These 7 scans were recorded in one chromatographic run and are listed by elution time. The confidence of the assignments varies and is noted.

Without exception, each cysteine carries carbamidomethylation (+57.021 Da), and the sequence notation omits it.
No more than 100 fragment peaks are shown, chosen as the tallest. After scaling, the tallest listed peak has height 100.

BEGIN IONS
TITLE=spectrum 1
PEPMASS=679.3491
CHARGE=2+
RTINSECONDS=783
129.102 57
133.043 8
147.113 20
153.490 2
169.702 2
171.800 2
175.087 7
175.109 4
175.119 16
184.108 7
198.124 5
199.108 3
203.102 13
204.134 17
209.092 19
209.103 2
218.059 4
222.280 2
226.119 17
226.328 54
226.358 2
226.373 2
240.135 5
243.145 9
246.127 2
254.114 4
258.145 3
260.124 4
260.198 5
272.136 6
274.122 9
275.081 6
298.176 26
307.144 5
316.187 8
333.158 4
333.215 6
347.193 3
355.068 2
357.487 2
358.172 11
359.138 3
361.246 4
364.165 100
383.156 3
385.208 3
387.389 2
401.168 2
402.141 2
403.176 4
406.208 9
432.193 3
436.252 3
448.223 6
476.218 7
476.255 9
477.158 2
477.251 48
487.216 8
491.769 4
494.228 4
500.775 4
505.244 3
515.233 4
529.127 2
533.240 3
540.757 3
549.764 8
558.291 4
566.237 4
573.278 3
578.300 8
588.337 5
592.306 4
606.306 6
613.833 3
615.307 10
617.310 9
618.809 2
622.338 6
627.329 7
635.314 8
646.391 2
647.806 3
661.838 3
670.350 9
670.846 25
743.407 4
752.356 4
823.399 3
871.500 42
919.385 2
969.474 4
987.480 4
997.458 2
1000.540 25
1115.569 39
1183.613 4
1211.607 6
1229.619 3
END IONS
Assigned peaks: none made
Suggested sequence: unknown

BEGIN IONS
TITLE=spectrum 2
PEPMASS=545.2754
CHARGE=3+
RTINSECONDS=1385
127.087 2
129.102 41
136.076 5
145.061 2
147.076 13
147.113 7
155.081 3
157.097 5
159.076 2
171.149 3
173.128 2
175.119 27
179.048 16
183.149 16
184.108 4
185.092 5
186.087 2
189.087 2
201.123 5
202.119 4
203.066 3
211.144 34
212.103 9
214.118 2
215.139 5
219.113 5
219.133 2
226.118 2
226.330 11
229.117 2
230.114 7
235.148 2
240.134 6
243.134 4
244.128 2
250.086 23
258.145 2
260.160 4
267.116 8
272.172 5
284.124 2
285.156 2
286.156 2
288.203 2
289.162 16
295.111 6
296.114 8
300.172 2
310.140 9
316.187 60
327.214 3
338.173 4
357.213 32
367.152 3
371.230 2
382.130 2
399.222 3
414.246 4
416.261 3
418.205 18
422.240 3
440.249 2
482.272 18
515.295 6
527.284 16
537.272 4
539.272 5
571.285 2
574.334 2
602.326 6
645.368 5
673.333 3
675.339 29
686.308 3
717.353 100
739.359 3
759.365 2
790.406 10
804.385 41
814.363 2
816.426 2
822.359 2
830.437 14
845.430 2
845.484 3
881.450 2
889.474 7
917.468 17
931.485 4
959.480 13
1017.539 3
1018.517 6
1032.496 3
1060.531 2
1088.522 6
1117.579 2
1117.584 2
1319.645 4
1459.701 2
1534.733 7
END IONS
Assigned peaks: 175.119 y1 +R, 289.162 y2 +N, 418.205 y3 +E, 675.339 y5 +EK, 338.173 y5++, 804.385 y6 +E, 917.468 y7 +I, 1032.496 y8 +D, 739.359 y13++, 327.214 b3 +RLG, 414.246 b4 +S, 515.295 b5 +T, 602.326 b6 +S, 717.353 b7 +D, 830.437 b8 +I, 959.480 b9 +E, 1088.522 b10 +E, 673.333 b12++ +KE, 1459.701 b13 +N, 127.087 b2-NH3++, 574.334 a6, 931.485 a9, 1060.531 a10, 539.272 parent-H2O+++, 240.134 int LGS-H2O, 258.145 int LGS
Suggested sequence: RLGSTSDIEEKENR
Match probability: 98%

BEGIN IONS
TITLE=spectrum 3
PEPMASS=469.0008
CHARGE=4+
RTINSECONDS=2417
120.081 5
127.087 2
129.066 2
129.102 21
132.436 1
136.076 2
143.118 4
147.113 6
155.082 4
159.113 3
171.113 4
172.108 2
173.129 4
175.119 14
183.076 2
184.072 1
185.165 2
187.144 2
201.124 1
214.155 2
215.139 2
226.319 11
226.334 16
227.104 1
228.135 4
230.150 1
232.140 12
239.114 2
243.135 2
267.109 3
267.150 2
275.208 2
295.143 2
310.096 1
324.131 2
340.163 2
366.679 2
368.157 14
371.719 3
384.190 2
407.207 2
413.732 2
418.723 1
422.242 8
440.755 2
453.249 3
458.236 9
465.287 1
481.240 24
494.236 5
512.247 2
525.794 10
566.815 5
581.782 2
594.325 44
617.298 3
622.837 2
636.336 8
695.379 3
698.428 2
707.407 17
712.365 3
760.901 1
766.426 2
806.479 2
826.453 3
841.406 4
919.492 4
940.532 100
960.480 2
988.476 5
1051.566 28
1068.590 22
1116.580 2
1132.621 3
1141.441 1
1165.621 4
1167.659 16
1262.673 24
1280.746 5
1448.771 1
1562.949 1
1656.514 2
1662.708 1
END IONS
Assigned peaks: 147.113 y1 +K, 275.208 y2 +K, 1165.621 y9, 1262.673 y10 +P, 1448.771 y12 +SV, 512.247 b6, 129.102 y1-H2O, 622.837 y10-H2O++, 183.076 b2-NH3, 239.114 b3-H2O, 407.207 b5-H2O, 494.236 b6-H2O, 172.108 a2, 120.081 imm(F)
Suggested sequence: QAGPASVPLRTEDEFKK
Match probability: 90%

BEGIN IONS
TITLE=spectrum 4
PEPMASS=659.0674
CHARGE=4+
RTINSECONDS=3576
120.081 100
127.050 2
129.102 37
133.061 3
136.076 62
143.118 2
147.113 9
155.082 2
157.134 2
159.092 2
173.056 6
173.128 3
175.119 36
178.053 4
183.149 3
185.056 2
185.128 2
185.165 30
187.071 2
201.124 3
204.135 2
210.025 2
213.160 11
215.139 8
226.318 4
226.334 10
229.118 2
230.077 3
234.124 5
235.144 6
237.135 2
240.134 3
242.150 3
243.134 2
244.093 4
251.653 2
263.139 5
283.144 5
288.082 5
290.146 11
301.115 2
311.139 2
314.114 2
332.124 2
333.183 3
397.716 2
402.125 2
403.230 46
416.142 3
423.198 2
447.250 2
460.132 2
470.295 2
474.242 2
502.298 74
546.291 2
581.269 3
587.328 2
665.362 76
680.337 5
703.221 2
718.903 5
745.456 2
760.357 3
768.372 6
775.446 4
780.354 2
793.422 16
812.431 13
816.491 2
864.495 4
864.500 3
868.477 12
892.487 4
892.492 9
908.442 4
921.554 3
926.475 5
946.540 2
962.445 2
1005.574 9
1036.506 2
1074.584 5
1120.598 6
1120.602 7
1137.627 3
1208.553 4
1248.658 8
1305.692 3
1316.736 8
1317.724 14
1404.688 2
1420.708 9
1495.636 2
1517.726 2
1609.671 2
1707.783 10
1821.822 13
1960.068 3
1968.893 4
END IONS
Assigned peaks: 175.119 y1 +R, 290.146 y2 +D, 403.230 y3 +I, 502.298 y4 +V, 251.653 y4++, 665.362 y5 +Y, 333.183 y5++, 812.431 y6 +F, 926.475 y7 +N, 213.160 b2 +LV, 470.295 b4 +KE, 793.422 b7 +GEH, 892.487 b8 +V, 1005.574 b9 +I, 1120.598 b10 +D, 1248.658 b11 +Q, 1305.692 b12 +G, 1420.708 b13 +D, 474.242 b13+++, 768.372 b14++ +D, 1707.783 b16 +GD, 1821.822 b17 +N, 1968.893 b18 +F, 397.716 y6-H2O++, 1495.636 y13-H2O, 1517.726 b14-H2O, 185.165 a2, 864.495 a8, 173.056 int GD, 187.071 int EG, 201.124 int ID-CO, 229.118 int ID, 230.077 int DN, 235.144 int YV-CO, 237.135 int HV, 244.093 int DQ, 263.139 int YV, 283.144 int FY-CO, 288.082 int GDD, 301.115 int DQG, 311.139 int FY, 402.125 int DGDN, 416.142 int DQGD, 423.198 int GEHV, 120.081 imm(F), 136.076 imm(Y)
Suggested sequence: LVKEGEHVIDQGDDGDNFYVIDR
Match probability: 99%

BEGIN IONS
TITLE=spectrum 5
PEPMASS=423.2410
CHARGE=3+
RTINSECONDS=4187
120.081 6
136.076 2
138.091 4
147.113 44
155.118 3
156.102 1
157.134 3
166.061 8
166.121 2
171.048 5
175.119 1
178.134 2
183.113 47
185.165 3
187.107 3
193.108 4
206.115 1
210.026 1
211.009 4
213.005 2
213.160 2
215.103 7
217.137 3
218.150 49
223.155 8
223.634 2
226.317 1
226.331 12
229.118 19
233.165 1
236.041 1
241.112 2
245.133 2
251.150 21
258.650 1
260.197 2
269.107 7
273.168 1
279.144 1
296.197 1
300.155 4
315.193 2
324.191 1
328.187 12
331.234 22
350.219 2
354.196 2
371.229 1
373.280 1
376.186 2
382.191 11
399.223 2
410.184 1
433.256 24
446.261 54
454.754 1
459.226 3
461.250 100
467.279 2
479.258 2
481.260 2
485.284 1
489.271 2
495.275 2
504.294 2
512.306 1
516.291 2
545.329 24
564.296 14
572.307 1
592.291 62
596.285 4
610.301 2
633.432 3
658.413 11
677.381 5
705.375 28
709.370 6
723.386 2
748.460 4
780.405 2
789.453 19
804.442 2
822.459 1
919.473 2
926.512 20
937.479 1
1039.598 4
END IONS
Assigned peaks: 147.113 y1 +K, 218.150 y2 +A, 331.234 y3 +L, 166.121 y3++, 446.261 y4 +D, 223.634 y4++, 545.329 y5 +V, 273.168 y5++, 658.413 y6 +L, 789.453 y7 +M, 926.512 y8 +H, 1039.598 y9 +L, 229.118 b2 +EV, 479.258 b4 +LH, 610.301 b5 +M, 723.386 b6 +L, 822.459 b7 +V, 937.479 b8 +D, 454.754 y8-H2O++, 324.191 b3-H2O, 461.250 b4-H2O, 592.291 b5-H2O, 705.375 b6-H2O, 804.442 b7-H2O, 919.473 b8-H2O, 185.165 int VL-CO, 187.107 int VD-CO, 213.160 int VL, 215.103 int VD, 217.137 int ML-CO, 223.155 int LH-CO, 241.112 int HM-CO, 245.133 int ML, 251.150 int LH, 269.107 int HM, 300.155 int DLA, 328.187 int LVD, 350.219 int VLH, 382.191 int LHM, 399.223 int VDLA, 459.226 int MLVD, 481.260 int VLHM, 495.275 int LHML
Suggested sequence: EVLHMLVDLAK
Match probability: 99%

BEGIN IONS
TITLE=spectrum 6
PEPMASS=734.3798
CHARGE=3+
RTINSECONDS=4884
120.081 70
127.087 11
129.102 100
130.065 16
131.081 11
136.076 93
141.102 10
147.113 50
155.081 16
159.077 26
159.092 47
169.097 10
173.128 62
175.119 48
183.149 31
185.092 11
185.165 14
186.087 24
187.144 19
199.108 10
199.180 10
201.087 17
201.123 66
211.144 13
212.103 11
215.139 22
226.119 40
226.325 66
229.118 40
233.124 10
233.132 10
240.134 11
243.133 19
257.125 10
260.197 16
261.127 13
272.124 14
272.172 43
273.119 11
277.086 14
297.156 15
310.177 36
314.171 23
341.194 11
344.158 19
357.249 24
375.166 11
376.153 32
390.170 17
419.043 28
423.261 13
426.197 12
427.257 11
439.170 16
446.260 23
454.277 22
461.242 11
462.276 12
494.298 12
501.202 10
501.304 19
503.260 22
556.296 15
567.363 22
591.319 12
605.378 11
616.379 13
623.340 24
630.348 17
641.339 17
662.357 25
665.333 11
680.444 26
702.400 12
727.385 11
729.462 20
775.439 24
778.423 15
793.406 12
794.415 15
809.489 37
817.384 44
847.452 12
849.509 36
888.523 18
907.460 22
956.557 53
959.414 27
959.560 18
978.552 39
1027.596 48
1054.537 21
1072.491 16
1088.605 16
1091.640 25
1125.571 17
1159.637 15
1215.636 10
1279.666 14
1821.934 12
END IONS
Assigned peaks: 147.113 y1 +K, 260.197 y2 +L, 462.276 y4 +AM, 591.319 y5 +E, 662.357 y6 +A, 775.439 y7 +L, 888.523 y8 +L, 959.560 y9 +A, 1088.605 y10 +E, 1159.637 y11 +A, 186.087 b2 +GQ, 817.384 b8, 129.102 y1-H2O, 794.415 y15-NH3++, 426.197 b4-NH3, 136.076 imm(Y)
Suggested sequence: GQEKGPGYPQAEALLAEAMLK
Match probability: 99%
Probably co-isolated: VEM(ox)LEIIEAIYK, charge 2, m/z 733.89; its peaks: 229.118 b2, 310.177 y2, 376.153 b3, 423.261 y3, 494.298 y4, 623.340 y5, 849.509 y7, 978.552 y8, 1091.640 y9

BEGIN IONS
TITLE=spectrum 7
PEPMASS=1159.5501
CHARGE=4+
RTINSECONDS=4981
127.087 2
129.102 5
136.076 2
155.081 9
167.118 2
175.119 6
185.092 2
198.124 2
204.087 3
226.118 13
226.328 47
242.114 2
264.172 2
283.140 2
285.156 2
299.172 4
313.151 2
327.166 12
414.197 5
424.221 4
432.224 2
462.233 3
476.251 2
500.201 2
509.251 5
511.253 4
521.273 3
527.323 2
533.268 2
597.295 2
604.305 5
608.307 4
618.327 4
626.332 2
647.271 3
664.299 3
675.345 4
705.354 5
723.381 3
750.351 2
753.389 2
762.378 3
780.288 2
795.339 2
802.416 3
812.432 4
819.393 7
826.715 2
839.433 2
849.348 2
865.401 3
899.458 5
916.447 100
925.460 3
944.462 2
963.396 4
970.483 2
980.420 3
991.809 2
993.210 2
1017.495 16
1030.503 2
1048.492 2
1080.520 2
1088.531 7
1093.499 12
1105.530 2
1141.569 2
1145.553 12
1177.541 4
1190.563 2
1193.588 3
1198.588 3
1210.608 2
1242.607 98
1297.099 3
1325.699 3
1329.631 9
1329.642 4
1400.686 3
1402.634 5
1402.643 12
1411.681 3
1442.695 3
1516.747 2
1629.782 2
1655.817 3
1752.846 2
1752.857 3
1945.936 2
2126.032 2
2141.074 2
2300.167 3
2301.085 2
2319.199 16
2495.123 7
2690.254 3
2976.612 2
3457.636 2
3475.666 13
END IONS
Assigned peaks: none made
Suggested sequence: unidentified

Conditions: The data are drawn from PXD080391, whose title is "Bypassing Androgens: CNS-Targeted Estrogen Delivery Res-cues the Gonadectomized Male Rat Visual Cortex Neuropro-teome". Derived from Rattus norvegicus. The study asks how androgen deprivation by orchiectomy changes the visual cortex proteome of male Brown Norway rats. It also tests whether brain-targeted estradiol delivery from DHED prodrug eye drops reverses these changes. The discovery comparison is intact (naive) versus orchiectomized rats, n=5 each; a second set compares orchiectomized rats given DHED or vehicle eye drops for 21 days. Recorded for this sample: strain: Brown Norway; material: visual cortex; treatment: orchiectomy. The peptides result from digestion with trypsin. The instrument was Orbitrap Exploris 480.